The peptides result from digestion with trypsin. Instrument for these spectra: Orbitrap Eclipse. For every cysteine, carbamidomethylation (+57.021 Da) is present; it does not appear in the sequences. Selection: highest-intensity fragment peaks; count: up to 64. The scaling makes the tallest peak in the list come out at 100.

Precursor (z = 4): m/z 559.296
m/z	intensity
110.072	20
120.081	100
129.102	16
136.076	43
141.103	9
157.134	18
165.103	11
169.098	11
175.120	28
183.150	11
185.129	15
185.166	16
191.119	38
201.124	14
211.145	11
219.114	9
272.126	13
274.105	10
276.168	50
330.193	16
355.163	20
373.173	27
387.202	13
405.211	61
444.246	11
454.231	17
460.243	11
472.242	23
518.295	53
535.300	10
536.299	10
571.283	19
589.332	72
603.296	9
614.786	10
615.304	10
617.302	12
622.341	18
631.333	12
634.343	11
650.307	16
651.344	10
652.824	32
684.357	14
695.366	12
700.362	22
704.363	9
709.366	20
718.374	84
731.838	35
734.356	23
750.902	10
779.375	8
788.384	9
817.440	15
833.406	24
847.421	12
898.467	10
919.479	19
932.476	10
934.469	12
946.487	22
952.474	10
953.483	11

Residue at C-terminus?
Arginine, symbol R.

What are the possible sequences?
- VGDTVVYPHHGAALVEAIETR, near certain

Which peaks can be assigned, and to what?
immonium H = 110.07; a2 = 129.10; immonium Y = 136.08; AL-CO internal = 157.13; y1 = 175.12; AL internal = 185.13; TV internal = 201.12; b3 = 272.13; GDT internal = 274.11; y2 = 276.17; b4-H2O = 355.16; b4 = 373.17; y3-H2O = 387.20; y3 = 405.21; a5 = 444.25; b5-H2O = 454.23; b5 = 472.24; y4 = 518.30; y5 = 589.33; b12^2 = 617.30; b13^2 = 652.82; y6-H2O = 700.36; b14^2 = 709.37; y6 = 718.37; y14^2 = 750.90; y7 = 817.44